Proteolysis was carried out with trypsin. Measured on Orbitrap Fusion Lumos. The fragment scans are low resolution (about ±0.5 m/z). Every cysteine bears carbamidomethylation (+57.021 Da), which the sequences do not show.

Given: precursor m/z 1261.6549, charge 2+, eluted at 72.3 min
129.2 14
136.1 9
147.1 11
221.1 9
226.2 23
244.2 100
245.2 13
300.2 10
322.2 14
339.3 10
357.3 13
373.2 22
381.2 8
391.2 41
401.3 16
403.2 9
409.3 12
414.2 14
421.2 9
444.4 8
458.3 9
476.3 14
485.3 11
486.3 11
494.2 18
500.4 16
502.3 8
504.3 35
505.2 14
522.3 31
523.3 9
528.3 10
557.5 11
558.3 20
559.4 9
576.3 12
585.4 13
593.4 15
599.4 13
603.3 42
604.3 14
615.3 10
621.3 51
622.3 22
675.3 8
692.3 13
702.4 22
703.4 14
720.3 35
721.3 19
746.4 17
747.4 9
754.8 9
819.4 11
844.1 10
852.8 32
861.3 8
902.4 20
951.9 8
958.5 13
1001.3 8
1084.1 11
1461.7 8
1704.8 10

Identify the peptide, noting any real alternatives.
1. GYTSLVVVPVGHHSVEDFNAGLPK (very high, 99%)

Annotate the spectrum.
136.1 Y immonium, 147.1 y1, 221.1 b2, 226.2 y2-18, 244.2 y2, 322.2 b3, 339.3 y3-18, 357.3 y3, 381.2 a4, 391.2 b4-18, 409.3 b4, 414.2 y4, 485.3 y5, 494.2 a5, 504.3 b5-18, 505.2 b5-18 M+1, 522.3 b5, 523.3 b5 M+1, 593.4 a6, 599.4 y6, 603.3 b6-18, 604.3 b6-18 M+1, 621.3 b6, 622.3 b6 M+1, 692.3 a7, 702.4 b7-18, 720.3 b7, 721.3 b7 M+1, 746.4 y7, 747.4 y7 M+1, 754.8 y14^2+, 819.4 b8, 852.8 y16^2+, 861.3 y8, 1001.3 y19^2+

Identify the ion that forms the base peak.
That peak, m/z 244.2, is y2: the last 2 residues (PK), charge 1+.